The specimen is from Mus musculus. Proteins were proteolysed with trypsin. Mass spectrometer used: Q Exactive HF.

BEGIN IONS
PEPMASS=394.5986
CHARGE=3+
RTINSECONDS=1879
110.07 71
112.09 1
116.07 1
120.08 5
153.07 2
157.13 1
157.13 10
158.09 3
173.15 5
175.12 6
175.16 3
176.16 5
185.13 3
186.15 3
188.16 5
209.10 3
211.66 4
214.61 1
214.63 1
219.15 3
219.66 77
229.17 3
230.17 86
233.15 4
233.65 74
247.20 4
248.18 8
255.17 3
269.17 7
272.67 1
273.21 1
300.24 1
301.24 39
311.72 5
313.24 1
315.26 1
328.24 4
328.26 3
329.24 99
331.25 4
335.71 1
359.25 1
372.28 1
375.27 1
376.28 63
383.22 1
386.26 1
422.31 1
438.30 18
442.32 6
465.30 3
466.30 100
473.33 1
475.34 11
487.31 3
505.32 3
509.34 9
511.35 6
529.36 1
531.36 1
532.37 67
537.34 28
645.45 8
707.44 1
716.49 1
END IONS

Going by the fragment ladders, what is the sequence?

The precursor ion at m/z 394.5986 carries charge 3+, so its neutral mass is 1180.774 Da.

From the C-terminus, the y series, with water plus one proton (19.018) as its origin:
y1 376.28: +357.26 = K(+229.16)
y2 475.34: +99.06 = V
y3 532.37: +57.03 = G
y4 645.45: +113.08 = L/I
y5 716.49: +71.04 = A
Intact peptide (MH+) less the final y ion: 465.29 = a mass that would fit H + V, after taking off the terminal +229.16

b fragments, read from the N-terminus, starting with one proton (1.007):
b1 329.24: +328.23 = V with the terminal +229.16
b2 466.30: +137.06 = H
b3 537.34: +71.04 = A
b5 707.44: +170.10 = a mass that would fit A + V, or G + L/I
Subtracting water and the last b ion from MH+: 456.33 = a mass that would fit K(+229.16) + V

The matched sequence, [TMT6plex]-VHAIGVK[TMT6plex], has a theoretical mass of 1180.770 Da. The mass differences alone cannot distinguish L from I.

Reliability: secure
Peak identities: 466.30 b2; 329.24 b1; 230.17 intact tag; 233.65 b2^2; 110.07 imm. H; 532.37 y3; 376.28 y1; 301.24 a1; 537.34 b3; 438.30 a2; 475.34 y2; 157.13 AI-CO internal; 509.34 a3; 645.45 y4; 269.17 b3^2; 209.10 HA internal; 185.13 AI internal; 359.25 y1-NH3; 707.44 b5; 716.49 y5